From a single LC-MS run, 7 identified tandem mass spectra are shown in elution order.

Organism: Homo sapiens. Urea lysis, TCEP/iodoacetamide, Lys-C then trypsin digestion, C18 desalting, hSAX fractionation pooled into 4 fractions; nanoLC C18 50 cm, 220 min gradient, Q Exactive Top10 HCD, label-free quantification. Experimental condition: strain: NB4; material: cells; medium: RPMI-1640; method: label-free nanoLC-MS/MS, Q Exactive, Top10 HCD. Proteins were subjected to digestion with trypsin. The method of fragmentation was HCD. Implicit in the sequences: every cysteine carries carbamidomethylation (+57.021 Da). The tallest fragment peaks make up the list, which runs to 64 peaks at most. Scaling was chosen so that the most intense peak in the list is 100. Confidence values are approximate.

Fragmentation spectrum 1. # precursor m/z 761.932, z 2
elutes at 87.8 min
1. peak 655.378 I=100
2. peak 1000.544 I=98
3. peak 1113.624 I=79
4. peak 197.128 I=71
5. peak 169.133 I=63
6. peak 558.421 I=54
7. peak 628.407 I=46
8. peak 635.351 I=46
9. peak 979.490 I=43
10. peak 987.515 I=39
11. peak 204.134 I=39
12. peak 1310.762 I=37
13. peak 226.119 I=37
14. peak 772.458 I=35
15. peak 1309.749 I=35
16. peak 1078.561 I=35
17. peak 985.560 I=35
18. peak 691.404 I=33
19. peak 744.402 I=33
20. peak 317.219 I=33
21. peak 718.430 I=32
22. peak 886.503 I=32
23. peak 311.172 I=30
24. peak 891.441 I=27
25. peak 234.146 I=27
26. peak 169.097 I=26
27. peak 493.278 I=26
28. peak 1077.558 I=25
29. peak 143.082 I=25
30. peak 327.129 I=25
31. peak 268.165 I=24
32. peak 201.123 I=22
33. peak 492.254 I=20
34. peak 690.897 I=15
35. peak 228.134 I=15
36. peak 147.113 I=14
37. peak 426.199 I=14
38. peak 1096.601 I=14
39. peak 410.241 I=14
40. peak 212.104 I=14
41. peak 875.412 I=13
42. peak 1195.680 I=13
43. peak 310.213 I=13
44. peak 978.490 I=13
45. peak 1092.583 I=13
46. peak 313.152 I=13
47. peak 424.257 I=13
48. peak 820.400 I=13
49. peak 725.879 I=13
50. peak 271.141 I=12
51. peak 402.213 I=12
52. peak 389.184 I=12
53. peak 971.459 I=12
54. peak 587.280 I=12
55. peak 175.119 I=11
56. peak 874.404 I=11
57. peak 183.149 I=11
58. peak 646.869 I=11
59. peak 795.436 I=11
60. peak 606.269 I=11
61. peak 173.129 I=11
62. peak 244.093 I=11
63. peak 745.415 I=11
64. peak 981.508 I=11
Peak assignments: b1+ 143.08, y1+ 147.11, y2+ 204.13, internal APV 268.17, internal PVI 310.21, b3+ 311.17, y3+ 317.22, b4+ 410.24, internal PVIN 424.26, y6+ 628.41, y13-NH3++ 646.87, y13++ 655.38, y14++ 690.90, y8+ 772.46, y9+ 886.50, y10+ 1000.54, y11-NH3+ 1096.60, y11+ 1113.62, y12-NH3+ 1195.68, y13+ 1309.75, y13+ isotope 1310.76
Match: (carb)-VAPVINNGSPTILGK
How sure: 0.99

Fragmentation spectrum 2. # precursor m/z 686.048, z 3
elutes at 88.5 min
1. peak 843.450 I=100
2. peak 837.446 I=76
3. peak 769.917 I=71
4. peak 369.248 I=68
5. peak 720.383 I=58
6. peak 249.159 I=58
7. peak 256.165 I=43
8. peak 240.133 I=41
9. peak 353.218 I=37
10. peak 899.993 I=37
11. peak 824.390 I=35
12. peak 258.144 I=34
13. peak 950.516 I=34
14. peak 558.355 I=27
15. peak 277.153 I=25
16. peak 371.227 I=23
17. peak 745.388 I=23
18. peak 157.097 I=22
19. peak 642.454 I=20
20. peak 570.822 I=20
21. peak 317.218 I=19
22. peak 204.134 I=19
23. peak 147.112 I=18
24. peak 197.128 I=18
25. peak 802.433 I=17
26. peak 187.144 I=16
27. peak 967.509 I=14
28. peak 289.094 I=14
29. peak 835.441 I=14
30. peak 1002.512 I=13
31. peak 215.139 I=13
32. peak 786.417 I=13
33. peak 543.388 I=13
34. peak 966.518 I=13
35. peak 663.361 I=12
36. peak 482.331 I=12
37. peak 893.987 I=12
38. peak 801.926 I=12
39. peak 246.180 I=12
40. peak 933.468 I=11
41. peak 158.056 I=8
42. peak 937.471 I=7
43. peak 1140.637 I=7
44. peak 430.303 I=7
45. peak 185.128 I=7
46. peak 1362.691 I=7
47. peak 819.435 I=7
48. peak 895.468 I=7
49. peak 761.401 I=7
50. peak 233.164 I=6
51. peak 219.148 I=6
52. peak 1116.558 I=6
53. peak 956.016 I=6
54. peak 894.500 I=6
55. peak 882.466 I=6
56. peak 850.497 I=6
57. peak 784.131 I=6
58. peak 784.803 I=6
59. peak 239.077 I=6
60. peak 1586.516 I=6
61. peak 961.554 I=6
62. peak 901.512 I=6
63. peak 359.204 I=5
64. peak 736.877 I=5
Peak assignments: y1+ 147.11, b1+ 157.10, internal TL-CO 187.14, internal TL-H2O 197.13, internal TL 215.14, b2-H2O+ 240.13, y2+ 246.18, b2+ 258.14, b3-H2O+ 353.22, b3+ 371.23, y10++ 570.82, y12++ 663.36, y13++ 720.38, y14-NH3++ 761.40, y14++ 769.92, y15++ 843.45, y16++ 899.99, y17++ 950.52, y10+ 1140.64
Match: (carb)-LTLFVNGQPRPLESSQVK
How sure: 0.99

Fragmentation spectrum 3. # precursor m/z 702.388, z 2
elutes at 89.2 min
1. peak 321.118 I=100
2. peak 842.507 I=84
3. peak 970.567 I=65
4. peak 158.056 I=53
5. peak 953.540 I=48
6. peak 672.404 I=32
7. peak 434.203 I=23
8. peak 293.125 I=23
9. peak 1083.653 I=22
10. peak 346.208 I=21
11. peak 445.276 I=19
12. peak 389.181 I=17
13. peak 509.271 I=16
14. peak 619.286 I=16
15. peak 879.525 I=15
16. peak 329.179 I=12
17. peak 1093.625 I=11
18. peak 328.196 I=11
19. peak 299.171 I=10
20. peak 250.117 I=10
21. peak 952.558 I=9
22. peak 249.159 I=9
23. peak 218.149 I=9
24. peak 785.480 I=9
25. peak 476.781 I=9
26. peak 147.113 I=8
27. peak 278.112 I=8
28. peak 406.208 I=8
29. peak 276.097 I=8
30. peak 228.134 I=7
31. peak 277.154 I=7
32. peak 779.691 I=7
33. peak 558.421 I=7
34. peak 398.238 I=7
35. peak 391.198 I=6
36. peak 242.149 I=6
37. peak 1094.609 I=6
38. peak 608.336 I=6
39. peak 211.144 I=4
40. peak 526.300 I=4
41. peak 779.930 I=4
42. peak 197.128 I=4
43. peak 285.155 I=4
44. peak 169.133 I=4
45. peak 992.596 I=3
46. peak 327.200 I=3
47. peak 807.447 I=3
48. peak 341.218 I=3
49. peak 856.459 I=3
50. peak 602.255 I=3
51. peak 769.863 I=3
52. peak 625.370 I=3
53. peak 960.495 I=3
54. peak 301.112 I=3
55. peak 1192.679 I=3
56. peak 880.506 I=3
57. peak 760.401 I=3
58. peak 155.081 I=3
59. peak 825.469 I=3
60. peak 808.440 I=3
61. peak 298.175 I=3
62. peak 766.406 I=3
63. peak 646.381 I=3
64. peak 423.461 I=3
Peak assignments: y1+ 147.11, b1+ 158.06, y2+ 218.15, internal IN 228.13, internal IQ 242.15, internal YI-CO 249.16, internal YI 277.15, internal GIN 285.16, a2+ 293.13, internal IQG 299.17, b2+ 321.12, internal NLV 327.20, y3-H2O+ 328.20, y3-NH3+ 329.18, internal INL 341.22, y3+ 346.21, internal GINL 398.24, a3+ 406.21, b3+ 434.20, y4+ 445.28, b5-NH3+ 602.26, b5+ 619.29, y6+ 672.40, y7+ 785.48, y8+ 842.51, y9-NH3+ 953.54, y9+ 970.57, y10+ 1083.65
Match: (carb)-NYIQGINLVQAK
How sure: 0.99

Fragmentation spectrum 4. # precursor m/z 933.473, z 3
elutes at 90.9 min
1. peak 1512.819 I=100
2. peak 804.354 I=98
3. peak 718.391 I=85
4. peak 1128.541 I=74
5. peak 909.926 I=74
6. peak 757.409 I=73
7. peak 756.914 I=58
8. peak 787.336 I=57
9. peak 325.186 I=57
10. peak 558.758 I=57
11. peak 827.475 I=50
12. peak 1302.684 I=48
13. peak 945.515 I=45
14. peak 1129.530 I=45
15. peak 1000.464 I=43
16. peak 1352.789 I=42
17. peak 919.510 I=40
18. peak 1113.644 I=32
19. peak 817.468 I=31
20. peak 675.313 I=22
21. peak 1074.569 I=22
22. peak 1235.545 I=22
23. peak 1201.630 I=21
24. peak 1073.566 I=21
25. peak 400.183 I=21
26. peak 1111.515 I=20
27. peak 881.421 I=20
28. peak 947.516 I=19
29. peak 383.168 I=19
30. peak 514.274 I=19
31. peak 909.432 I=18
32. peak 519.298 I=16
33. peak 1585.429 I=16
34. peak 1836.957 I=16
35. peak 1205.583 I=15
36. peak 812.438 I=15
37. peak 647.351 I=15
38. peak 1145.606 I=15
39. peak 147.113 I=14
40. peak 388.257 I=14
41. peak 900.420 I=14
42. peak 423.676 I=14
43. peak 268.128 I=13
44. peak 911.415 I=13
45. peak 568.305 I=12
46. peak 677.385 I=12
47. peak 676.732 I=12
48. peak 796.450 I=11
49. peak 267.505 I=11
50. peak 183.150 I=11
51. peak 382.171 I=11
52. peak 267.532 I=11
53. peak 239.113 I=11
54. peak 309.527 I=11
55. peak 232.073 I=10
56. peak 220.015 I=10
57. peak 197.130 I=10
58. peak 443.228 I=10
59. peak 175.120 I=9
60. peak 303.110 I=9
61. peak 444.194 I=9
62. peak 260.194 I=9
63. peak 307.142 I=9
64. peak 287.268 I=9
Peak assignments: y1+ 147.11, y2+ 260.19, internal PVQ 325.19, y3+ 388.26, internal PSTN 400.18, y4+ 519.30, internal PLTQQ 568.31, y5+ 647.35, internal PSTNFQ 675.31, y6+ 718.39, y13++ 756.91, y13++ isotope 757.41, y14-NH3++ 812.44, y7+ 817.47, y8+ 945.52, y9+ 1073.57, y9+ isotope 1074.57, y10+ 1201.63, y11+ 1302.68, y13+ 1512.82
Match: (carb)-NPSTNFQEPVQPLTQQQVAQMQLK isolated at M+1
How sure: 0.85
Other possibilities: something unlisted (0.15)

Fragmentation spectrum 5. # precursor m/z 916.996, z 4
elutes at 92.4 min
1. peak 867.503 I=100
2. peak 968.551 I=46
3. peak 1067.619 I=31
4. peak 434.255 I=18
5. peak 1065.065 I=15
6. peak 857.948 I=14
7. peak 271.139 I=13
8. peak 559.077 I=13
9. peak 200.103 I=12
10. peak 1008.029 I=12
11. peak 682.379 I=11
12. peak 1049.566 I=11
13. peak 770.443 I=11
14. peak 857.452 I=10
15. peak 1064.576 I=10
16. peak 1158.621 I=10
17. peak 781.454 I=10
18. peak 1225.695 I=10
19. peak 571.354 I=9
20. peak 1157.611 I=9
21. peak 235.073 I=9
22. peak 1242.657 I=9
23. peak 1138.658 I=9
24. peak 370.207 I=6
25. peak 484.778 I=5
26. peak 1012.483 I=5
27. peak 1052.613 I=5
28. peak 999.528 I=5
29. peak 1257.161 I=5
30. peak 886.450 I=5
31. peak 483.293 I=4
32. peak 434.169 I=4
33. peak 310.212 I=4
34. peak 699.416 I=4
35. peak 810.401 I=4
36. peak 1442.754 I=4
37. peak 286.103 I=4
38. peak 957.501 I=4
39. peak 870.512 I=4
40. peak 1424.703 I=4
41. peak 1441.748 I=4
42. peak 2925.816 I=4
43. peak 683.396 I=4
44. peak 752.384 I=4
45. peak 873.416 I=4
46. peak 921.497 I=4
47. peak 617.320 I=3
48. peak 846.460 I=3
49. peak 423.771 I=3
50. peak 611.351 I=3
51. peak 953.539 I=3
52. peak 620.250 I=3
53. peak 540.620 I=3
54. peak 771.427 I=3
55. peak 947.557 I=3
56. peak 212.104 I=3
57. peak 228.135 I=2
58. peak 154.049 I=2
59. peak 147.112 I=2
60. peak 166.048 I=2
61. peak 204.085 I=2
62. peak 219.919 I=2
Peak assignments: b2+ 200.10, internal VQ 228.14, b3+ 271.14, internal PVL 310.21, b4+ 370.21, y8++ 434.26, b5+ 483.29, y9++ 484.78, y5+ 571.35, b6+ 611.35, b7+ 682.38, y6+ 699.42, y7+ 770.44, b8+ 781.45, y8+ 867.50, b10+ 953.54, y9+ 968.55, b11+ 1052.61, y10+ 1067.62, y11+ 1138.66, y12+ 1225.70, y25++ 1242.66, y14+ 1441.75, y14+ isotope 1442.75
Match: AQAVLQAVTAVQTANTPLSGTTVSESAVTPAQSPVLR isolated at M+1
How sure: 0.85
Other possibilities: something unlisted (0.15)

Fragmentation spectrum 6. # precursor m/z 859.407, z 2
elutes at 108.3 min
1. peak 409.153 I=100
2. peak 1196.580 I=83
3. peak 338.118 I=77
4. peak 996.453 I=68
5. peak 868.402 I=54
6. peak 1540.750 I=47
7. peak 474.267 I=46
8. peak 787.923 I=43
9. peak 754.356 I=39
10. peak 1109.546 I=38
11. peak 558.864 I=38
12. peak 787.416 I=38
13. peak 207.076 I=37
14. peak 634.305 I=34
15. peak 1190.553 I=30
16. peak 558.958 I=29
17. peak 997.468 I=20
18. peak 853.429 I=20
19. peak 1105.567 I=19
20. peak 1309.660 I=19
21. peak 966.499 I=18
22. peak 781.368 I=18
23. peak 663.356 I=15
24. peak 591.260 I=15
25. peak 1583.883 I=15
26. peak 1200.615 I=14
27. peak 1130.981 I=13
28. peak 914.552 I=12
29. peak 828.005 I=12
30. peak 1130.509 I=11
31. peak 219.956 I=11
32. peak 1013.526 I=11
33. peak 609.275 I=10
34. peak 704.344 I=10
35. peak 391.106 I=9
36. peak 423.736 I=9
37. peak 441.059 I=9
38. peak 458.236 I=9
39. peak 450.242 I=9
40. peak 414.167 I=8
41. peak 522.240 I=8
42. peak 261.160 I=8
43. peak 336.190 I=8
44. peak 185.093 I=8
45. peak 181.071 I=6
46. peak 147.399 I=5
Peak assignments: b1+ 207.08, b2+ 338.12, b3+ 409.15, y4+ 474.27, b4+ 522.24, b5-H2O+ 591.26, b5+ 609.28, y5+ 634.31, b6-H2O+ 704.34, y6+ 781.37, y7+ 868.40, y8+ 996.45, y9+ 1109.55, y10+ 1196.58, y11+ 1309.66
Match: (carb)-YMALSLQSFCPTTR
How sure: 0.99

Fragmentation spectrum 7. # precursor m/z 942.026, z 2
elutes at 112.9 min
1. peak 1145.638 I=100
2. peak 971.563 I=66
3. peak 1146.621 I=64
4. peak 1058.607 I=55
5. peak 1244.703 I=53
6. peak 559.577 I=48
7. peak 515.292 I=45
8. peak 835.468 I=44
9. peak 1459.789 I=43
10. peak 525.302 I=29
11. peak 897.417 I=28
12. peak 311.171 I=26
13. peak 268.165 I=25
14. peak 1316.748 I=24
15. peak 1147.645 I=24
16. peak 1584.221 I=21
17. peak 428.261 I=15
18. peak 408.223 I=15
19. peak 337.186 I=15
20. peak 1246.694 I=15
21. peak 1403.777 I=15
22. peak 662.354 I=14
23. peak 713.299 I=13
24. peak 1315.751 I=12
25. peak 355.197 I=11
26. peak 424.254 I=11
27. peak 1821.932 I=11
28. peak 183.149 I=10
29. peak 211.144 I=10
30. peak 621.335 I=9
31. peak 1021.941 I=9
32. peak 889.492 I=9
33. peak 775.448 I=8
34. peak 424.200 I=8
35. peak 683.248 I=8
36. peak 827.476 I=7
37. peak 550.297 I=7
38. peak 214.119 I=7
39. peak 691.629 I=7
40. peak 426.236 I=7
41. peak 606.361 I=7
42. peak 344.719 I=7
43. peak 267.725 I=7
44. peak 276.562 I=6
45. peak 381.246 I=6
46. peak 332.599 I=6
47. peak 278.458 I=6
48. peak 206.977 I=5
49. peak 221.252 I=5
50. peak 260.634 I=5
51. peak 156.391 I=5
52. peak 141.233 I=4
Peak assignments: internal LP-CO 183.15, internal LP 211.14, b2+ 214.12, internal PLG 268.17, b3+ 311.17, internal PLGS 355.20, b4+ 424.25, internal PLGSA 426.24, y4+ 428.26, y5+ 515.29, internal PLGSAV 525.30, b6-H2O+ 550.30, b7-H2O+ 621.34, y6+ 662.35, y7+ 775.45, y17++ 835.47, y9+ 971.56, y10+ 1058.61, y11+ 1145.64, y12+ 1244.70, y13+ 1315.75, y15+ 1459.79
Match: (carb)-GLPLGSAVSSPVLFSPVGR
How sure: 0.99